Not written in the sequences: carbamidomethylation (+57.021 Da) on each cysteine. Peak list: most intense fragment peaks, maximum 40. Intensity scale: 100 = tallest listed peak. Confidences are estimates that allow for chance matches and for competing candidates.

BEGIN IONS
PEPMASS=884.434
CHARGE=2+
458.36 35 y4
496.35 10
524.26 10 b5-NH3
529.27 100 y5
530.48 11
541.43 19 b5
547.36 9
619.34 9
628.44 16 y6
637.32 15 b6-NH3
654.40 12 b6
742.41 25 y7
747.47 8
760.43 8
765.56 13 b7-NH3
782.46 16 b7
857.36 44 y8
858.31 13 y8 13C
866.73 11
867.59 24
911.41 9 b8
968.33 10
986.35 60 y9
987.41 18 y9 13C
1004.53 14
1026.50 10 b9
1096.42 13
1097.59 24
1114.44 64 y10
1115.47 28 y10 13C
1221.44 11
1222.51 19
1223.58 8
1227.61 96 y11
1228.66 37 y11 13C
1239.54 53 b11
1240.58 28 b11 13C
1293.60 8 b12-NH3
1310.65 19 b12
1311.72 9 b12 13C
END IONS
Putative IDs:
1. LVDNVLQEDNVAD(-h2o)GER (confidence 0.60)
2. LVDNVLQEDNVADGE(-h2o)R (confidence 0.25)
Too few site-determining ions to place the modification firmly.

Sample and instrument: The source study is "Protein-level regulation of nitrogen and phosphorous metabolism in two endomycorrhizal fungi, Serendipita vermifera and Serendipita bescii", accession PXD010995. The sample was obtained from Serendipita vermifera MAFF 305830. Conditions of this sample: method: 2D LC-MS/MS, LTQ Orbitrap. Proteolytic enzyme: trypsin. Fragment tolerance: 0.5 m/z.